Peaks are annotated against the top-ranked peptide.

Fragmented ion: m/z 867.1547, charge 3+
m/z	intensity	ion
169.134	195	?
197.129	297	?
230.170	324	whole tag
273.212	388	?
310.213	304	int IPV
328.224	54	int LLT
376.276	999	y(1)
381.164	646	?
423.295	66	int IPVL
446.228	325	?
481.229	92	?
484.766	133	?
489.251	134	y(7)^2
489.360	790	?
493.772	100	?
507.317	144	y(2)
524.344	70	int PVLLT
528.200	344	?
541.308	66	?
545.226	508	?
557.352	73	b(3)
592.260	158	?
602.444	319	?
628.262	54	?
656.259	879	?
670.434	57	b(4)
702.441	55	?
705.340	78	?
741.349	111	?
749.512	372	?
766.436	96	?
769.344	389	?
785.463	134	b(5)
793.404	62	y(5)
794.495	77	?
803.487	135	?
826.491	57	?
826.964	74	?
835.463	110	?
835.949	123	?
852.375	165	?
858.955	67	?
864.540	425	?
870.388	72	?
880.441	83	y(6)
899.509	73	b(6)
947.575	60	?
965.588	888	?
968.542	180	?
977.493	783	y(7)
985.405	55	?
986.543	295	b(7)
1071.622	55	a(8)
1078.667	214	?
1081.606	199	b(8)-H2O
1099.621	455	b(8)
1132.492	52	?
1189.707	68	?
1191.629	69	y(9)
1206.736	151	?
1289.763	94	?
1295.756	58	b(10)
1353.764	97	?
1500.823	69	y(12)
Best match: (tmt)-VVELDNSIPVLLTPSGNDMK(tmt), probability 99%
Modifications: a TMT 6/10/11-plex tag on the N-terminus and a TMT 6/10/11-plex tag on K20
Calculated monoisotopic mass: 2598.4344 Da
Backbone bonds with an ion: 13 of 19
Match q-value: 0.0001
Measured neutral mass: 2598.442 Da
Residues whose order the peaks leave open: V1-E3, P9-V10, L12-T13, G16-D18

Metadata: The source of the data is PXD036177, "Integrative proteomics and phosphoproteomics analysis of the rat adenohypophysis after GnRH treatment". Sample organism: Rattus norvegicus. Experimental condition: material: adenohypophysis; multiplexed conditions: negative control and GnRH (gonadorelin) treated. Digestion enzyme: trypsin. Mass spectrometer: Q Exactive HF. Fragmentation method: HCD.